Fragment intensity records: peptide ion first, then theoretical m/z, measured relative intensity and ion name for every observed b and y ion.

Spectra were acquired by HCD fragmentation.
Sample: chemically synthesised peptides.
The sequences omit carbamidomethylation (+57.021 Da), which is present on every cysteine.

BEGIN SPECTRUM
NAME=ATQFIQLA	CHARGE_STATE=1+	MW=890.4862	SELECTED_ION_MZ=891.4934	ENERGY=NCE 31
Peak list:
mz 173.092 intensity 40 "b2"
mz 301.151 intensity 649 "b3"
mz 331.198 intensity 70 "y3"
mz 448.219 intensity 999 "b4"
mz 561.303 intensity 260 "b5"
mz 689.362 intensity 190 "b6"
mz 802.446 intensity 90 "b7"
END SPECTRUM

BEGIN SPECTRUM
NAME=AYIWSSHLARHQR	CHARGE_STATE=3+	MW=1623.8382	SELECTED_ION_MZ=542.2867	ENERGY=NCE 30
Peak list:
mz 175.119 intensity 30 "y1"
mz 235.108 intensity 200 "b2"
mz 348.192 intensity 30 "b3"
mz 459.262 intensity 20 "y7++"
mz 502.778 intensity 60 "y8++"
mz 546.294 intensity 360 "y9++"
mz 639.334 intensity 999 "y10++"
mz 695.876 intensity 559 "y11++"
mz 777.408 intensity 30 "y12++"
END SPECTRUM

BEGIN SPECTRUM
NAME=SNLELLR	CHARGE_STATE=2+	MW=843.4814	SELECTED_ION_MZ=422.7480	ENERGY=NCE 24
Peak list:
mz 175.119 intensity 180 "y1"
mz 202.082 intensity 829 "b2"
mz 288.203 intensity 190 "y2"
mz 315.166 intensity 110 "b3"
mz 322.211 intensity 80 "y5++"
mz 379.232 intensity 20 "y6++"
mz 401.287 intensity 949 "y3"
mz 444.209 intensity 20 "b4"
mz 530.330 intensity 849 "y4"
mz 643.414 intensity 999 "y5"
mz 757.457 intensity 40 "y6"
END SPECTRUM

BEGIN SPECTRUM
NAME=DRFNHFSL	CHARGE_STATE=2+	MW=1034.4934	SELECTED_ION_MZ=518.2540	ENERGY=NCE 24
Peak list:
mz 132.102 intensity 20 "y1"
mz 219.134 intensity 160 "y2"
mz 335.656 intensity 450 "b5++"
mz 366.202 intensity 130 "y3"
mz 409.191 intensity 889 "b6++"
mz 419.204 intensity 20 "b3"
mz 452.707 intensity 999 "b7++"
mz 460.741 intensity 200 "y7++"
mz 503.261 intensity 50 "y4"
mz 533.247 intensity 80 "b4"
mz 670.306 intensity 629 "b5"
mz 764.373 intensity 20 "y6"
mz 817.374 intensity 160 "b6"
END SPECTRUM

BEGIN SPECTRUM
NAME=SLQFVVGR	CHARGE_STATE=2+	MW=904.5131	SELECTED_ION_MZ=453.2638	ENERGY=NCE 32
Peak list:
mz 175.119 intensity 160 "y1"
mz 201.123 intensity 280 "b2"
mz 215.642 intensity 20 "y4++"
mz 232.140 intensity 240 "y2"
mz 329.182 intensity 110 "b3"
mz 331.209 intensity 320 "y3"
mz 430.277 intensity 430 "y4"
mz 476.250 intensity 30 "b4"
mz 577.346 intensity 999 "y5"
mz 705.404 intensity 729 "y6"
END SPECTRUM

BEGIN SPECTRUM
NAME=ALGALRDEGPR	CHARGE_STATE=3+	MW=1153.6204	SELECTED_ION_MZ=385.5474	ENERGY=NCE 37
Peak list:
mz 175.119 intensity 270 "y1"
mz 185.128 intensity 160 "b2"
mz 242.150 intensity 80 "b3"
mz 272.172 intensity 70 "y2"
mz 329.193 intensity 509 "y3"
mz 365.186 intensity 40 "y6++"
mz 421.728 intensity 60 "y7++"
mz 457.246 intensity 90 "y8++"
mz 458.236 intensity 480 "y4"
mz 485.757 intensity 999 "y9++"
mz 542.299 intensity 100 "y10++"
mz 573.263 intensity 310 "y5"
END SPECTRUM

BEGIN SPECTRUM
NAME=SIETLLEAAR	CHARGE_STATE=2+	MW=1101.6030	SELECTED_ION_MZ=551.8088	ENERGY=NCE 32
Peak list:
mz 175.119 intensity 90 "y1"
mz 201.123 intensity 490 "b2"
mz 246.156 intensity 50 "y2"
mz 280.164 intensity 40 "y5++"
mz 317.193 intensity 200 "y3"
mz 330.166 intensity 90 "b3"
mz 336.706 intensity 10 "y6++"
mz 431.214 intensity 80 "b4"
mz 446.236 intensity 380 "y4"
mz 544.298 intensity 20 "b5"
mz 559.320 intensity 669 "y5"
mz 672.404 intensity 310 "y6"
mz 773.452 intensity 559 "y7"
mz 902.494 intensity 999 "y8"
END SPECTRUM

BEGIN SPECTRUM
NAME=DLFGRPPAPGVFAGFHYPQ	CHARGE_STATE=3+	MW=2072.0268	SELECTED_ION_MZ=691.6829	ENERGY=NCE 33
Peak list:
mz 147.076 intensity 370 "y1"
mz 229.118 intensity 989 "b2"
mz 244.129 intensity 999 "y2"
mz 343.685 intensity 40 "b6++"
mz 376.187 intensity 90 "b3"
mz 392.211 intensity 20 "b7++"
mz 407.193 intensity 410 "y3"
mz 410.193 intensity 30 "y7++"
mz 427.730 intensity 20 "b8++"
mz 476.256 intensity 30 "b9++"
mz 483.727 intensity 30 "y8++"
mz 504.767 intensity 90 "b10++"
mz 544.251 intensity 160 "y4"
mz 554.301 intensity 160 "b11++"
mz 589.309 intensity 210 "b5"
mz 610.298 intensity 130 "y11++"
mz 627.835 intensity 70 "b12++"
mz 663.354 intensity 50 "b13++"
mz 686.362 intensity 30 "b6"
mz 691.864 intensity 80 "b14++"
mz 742.870 intensity 40 "y14++"
mz 748.341 intensity 280 "y6"
mz 819.378 intensity 280 "y7"
mz 820.920 intensity 30 "y15++"
mz 833.928 intensity 40 "b16++"
mz 849.431 intensity 250 "y16++"
mz 854.452 intensity 699 "b8"
mz 915.460 intensity 70 "b17++"
mz 922.965 intensity 420 "y17++"
mz 966.447 intensity 230 "y8"
mz 1008.526 intensity 360 "b10"
mz 1065.515 intensity 20 "y9"
mz 1107.595 intensity 290 "b11"
mz 1122.537 intensity 50 "y10"
mz 1219.589 intensity 50 "y11"
END SPECTRUM

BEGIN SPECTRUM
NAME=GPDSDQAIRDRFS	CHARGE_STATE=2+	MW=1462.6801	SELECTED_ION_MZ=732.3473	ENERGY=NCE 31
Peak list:
mz 155.081 intensity 40 "b2"
mz 253.118 intensity 20 "y2"
mz 270.108 intensity 70 "b3"
mz 357.140 intensity 30 "b4"
mz 409.219 intensity 280 "y3"
mz 432.738 intensity 10 "y7++"
mz 472.167 intensity 50 "b5"
mz 496.767 intensity 879 "y8++"
mz 524.246 intensity 50 "y4"
mz 554.281 intensity 60 "y9++"
mz 597.797 intensity 999 "y10++"
mz 600.226 intensity 20 "b6"
mz 606.292 intensity 270 "b11++"
mz 655.310 intensity 160 "y11++"
mz 679.826 intensity 90 "b12++"
mz 703.837 intensity 30 "y12++"
mz 784.347 intensity 20 "b8"
mz 940.448 intensity 40 "b9"
mz 1055.475 intensity 160 "b10"
END SPECTRUM

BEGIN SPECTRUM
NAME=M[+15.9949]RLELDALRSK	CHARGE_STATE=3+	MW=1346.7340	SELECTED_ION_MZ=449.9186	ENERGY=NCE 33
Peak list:
mz 147.113 intensity 60 "y1"
mz 234.145 intensity 40 "y2"
mz 252.169 intensity 50 "y4++"
mz 273.639 intensity 100 "b4++"
mz 287.687 intensity 370 "y5++"
mz 304.144 intensity 80 "b2"
mz 345.201 intensity 110 "y6++"
mz 387.694 intensity 30 "b6++"
mz 390.246 intensity 220 "y3"
mz 401.743 intensity 40 "y7++"
mz 417.228 intensity 180 "b3"
mz 503.330 intensity 500 "y4"
mz 546.270 intensity 999 "b4"
mz 557.805 intensity 20 "b9++"
mz 574.367 intensity 699 "y5"
mz 600.857 intensity 30 "y10++"
mz 601.322 intensity 30 "b10++"
mz 659.354 intensity 140 "b5"
mz 689.394 intensity 869 "y6"
mz 774.381 intensity 230 "b6"
mz 802.478 intensity 110 "y7"
mz 845.419 intensity 30 "b7"
mz 931.521 intensity 10 "y8"
END SPECTRUM

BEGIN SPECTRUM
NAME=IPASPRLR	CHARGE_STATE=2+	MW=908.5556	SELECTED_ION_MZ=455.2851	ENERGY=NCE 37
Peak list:
mz 175.119 intensity 90 "y1"
mz 211.144 intensity 30 "b2"
mz 271.182 intensity 30 "y4++"
mz 288.203 intensity 20 "y2"
mz 314.698 intensity 30 "y5++"
mz 350.217 intensity 30 "y6++"
mz 398.743 intensity 999 "y7++"
mz 541.357 intensity 40 "y4"
mz 622.367 intensity 30 "b6"
mz 628.389 intensity 50 "y5"
mz 699.426 intensity 90 "y6"
mz 796.479 intensity 90 "y7"
END SPECTRUM

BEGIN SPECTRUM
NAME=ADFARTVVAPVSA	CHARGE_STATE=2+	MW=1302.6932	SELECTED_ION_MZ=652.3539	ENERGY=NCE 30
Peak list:
mz 177.087 intensity 400 "y2"
mz 187.071 intensity 10 "b2"
mz 276.155 intensity 20 "y3"
mz 373.208 intensity 390 "y4"
mz 381.201 intensity 30 "b7++"
mz 430.735 intensity 70 "b8++"
mz 444.245 intensity 140 "y5"
mz 466.253 intensity 110 "b9++"
mz 514.780 intensity 200 "b10++"
mz 561.278 intensity 20 "b5"
mz 607.830 intensity 20 "b12++"
mz 662.326 intensity 20 "b6"
mz 761.394 intensity 100 "b7"
mz 860.462 intensity 360 "b8"
mz 931.500 intensity 999 "b9"
mz 1127.621 intensity 270 "b11"
END SPECTRUM

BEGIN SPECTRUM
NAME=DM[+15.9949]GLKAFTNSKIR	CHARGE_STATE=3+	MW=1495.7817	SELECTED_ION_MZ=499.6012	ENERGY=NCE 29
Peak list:
mz 175.119 intensity 90 "y1"
mz 208.653 intensity 20 "y3++"
mz 252.169 intensity 120 "y4++"
mz 263.070 intensity 280 "b2"
mz 288.203 intensity 140 "y2"
mz 309.190 intensity 130 "y5++"
mz 320.091 intensity 140 "b3"
mz 359.714 intensity 160 "y6++"
mz 390.191 intensity 20 "b7++"
mz 416.298 intensity 160 "y3"
mz 433.175 intensity 60 "b4"
mz 433.248 intensity 70 "y7++"
mz 440.715 intensity 40 "b8++"
mz 468.767 intensity 220 "y8++"
mz 497.737 intensity 20 "b9++"
mz 503.330 intensity 350 "y4"
mz 532.814 intensity 410 "y9++"
mz 561.270 intensity 10 "b5"
mz 589.356 intensity 90 "y10++"
mz 617.373 intensity 260 "y5"
mz 617.867 intensity 999 "y11++"
mz 632.307 intensity 70 "b6"
mz 691.385 intensity 20 "y12++"
mz 718.421 intensity 120 "y6"
mz 779.376 intensity 60 "b7"
mz 865.489 intensity 60 "y7"
mz 880.423 intensity 30 "b8"
mz 936.526 intensity 90 "y8"
mz 994.466 intensity 10 "b9"
END SPECTRUM

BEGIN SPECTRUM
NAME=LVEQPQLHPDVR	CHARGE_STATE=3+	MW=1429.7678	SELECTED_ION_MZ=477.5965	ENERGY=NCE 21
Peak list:
mz 213.160 intensity 290 "b2"
mz 274.187 intensity 170 "y2"
mz 342.202 intensity 30 "b3"
mz 470.261 intensity 30 "b4"
mz 481.264 intensity 509 "y8++"
mz 486.267 intensity 70 "y4"
mz 545.294 intensity 70 "y9++"
mz 579.301 intensity 20 "b10++"
mz 609.815 intensity 999 "y10++"
mz 623.326 intensity 40 "y5"
mz 659.349 intensity 180 "y11++"
mz 736.410 intensity 10 "y6"
mz 961.521 intensity 60 "y8"
END SPECTRUM